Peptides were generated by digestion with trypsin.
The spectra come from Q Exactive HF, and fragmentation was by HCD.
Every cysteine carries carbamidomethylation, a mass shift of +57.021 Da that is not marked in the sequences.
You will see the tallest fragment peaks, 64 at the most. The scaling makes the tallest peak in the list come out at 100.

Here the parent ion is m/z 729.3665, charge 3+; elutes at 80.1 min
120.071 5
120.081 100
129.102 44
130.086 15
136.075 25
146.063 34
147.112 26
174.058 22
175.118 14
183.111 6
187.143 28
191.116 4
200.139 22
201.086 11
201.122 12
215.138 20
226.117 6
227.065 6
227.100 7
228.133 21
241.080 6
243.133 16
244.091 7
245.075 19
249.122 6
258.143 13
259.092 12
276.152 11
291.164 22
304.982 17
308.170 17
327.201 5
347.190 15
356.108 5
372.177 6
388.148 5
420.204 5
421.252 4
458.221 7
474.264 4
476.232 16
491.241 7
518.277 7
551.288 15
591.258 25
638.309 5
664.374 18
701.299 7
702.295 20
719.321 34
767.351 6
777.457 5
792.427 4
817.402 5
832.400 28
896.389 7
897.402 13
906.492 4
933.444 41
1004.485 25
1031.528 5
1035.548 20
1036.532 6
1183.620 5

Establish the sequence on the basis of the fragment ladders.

In neutral form, the 3+ precursor at m/z 729.3665 has a mass of 2185.078 Da.

With water plus a proton (19.018) as the starting point, the y ladder from the C-terminus reads:
y1 147.112: +128.094 = K
y2 276.152: +129.040 = E
y3 347.190: +71.038 = A
y4 476.232: +129.042 = E
y5 591.258: +115.026 = D
y6 719.321: +128.063 = Q
y7 832.400: +113.079 = L/I
y8 933.444: +101.044 = T
y9 1004.485: +71.041 = A
Step from the last y ion to MH+: 1181.60 = a gap of unknown composition

b series (read from the N-terminus; start 1.007, a proton):
b(n) 551.288: +550.281 = a gap of unknown composition
b(n) 664.374: +113.086 = L/I
b(n) 777.457: +113.083 = L/I
b(n) 906.492: +129.035 = E
b(n) 1035.548: +129.056 = E

Between the cleavages of b 1035.548 and y 1004.485, by the precursor mass: 147.06 = F

Sequence with mass gaps: [gap 550.281]LLEEFATLQDEAEK. Any L could be I.

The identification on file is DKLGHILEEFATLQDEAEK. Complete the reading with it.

The gap of 550.281 is DKLGH, calculated 550.286.
Its calculated mass is 2185.090 Da, and the precursor gives 2185.078.

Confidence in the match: high, 99%
Fragment matches: 120.081: imm(F), 129.102: y1-H2O+, 130.086: y1-NH3+, 147.112: y1+, 187.143: internal TL-CO, 201.086: internal EA, 215.138: internal TL, 226.117: b2-H2O+, 227.065: internal DE-H2O, 227.100: b2-NH3+, 241.080: internal EE-H2O, 243.133: internal LE, 244.091: internal QD, 245.075: internal DE, 258.143: y2-H2O+, 259.092: internal EE, 276.152: y2+, 308.170: internal LGH, 347.190: y3+, 372.177: internal LEE, 421.252: internal LGHI, 458.221: y4-H2O+, 476.232: y4+, 518.277: b9++, 551.288: b5+, 591.258: y5+, 664.374: b6+, 701.299: y6-H2O+, 702.295: y6-NH3+, 719.321: y6+, 777.457: b7+, 832.400: y7+, 906.492: b8+, 933.444: y8+, 1004.485: y9+, 1035.548: b9+